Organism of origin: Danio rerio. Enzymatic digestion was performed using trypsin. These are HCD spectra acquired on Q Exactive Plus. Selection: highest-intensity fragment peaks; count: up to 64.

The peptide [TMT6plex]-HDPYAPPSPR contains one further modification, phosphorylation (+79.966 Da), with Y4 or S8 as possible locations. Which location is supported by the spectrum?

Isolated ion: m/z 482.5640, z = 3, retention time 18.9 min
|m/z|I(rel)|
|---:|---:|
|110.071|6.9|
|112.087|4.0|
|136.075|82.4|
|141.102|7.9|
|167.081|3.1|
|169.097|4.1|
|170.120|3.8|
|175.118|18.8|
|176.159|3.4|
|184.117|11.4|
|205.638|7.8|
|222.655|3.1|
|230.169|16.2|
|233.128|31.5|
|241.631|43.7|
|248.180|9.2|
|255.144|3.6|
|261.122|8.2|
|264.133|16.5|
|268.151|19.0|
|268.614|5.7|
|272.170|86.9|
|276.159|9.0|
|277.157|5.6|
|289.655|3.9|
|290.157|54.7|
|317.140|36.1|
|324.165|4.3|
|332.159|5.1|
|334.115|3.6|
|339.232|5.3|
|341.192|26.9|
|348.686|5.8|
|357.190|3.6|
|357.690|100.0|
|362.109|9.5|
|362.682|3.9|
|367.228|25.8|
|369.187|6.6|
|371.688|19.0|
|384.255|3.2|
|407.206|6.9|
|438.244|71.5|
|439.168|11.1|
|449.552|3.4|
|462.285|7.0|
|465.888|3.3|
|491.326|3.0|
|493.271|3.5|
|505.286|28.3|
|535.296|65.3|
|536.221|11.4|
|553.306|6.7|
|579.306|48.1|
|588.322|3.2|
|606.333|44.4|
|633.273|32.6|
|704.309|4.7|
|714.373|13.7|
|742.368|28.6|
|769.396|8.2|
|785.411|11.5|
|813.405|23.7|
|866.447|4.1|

S8 carries the modification: [TMT6plex]-HDPYAPPS[Phospho]PR. There is a fit between y5(2+) at 317.140, y5 at 633.273 and b4 at 742.368 and S8, and none between y5(2+) at 317.140, y5 at 633.273 and b4 at 742.368 and Y4.

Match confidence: 0.99
Fragment matches: 110.071 is imm(H), 112.087 is imm(R-17), 136.075 is imm(Y), 141.102 is int(AP-28), 169.097 is int(AP), 175.118 is y1, 184.117 is b1(2+), 230.169 is intact tag, 233.128 is int(PY-28), 241.631 is b2(2+), 255.144 is y2-17, 261.122 is int(PY), 268.151 is y5-98(2+), 268.614 is y4(2+), 272.170 is y2, 290.157 is b3(2+), 317.140 is y5(2+), 332.159 is int(PYA), 339.232 is a1, 341.192 is y3-98, 362.109 is int(PPS[Phospho]), 362.682 is b4-18(2+), 367.228 is b1, 371.688 is b4(2+), 407.206 is b5(2+), 438.244 is y4-98, 439.168 is y3, 535.296 is y5-98, 536.221 is y4, 579.306 is b3, 606.333 is y6-98, 633.273 is y5, 704.309 is y6, 714.373 is a4, 742.368 is b4, 769.396 is y7-98, 785.411 is a5, 813.405 is b5, 866.447 is y8-98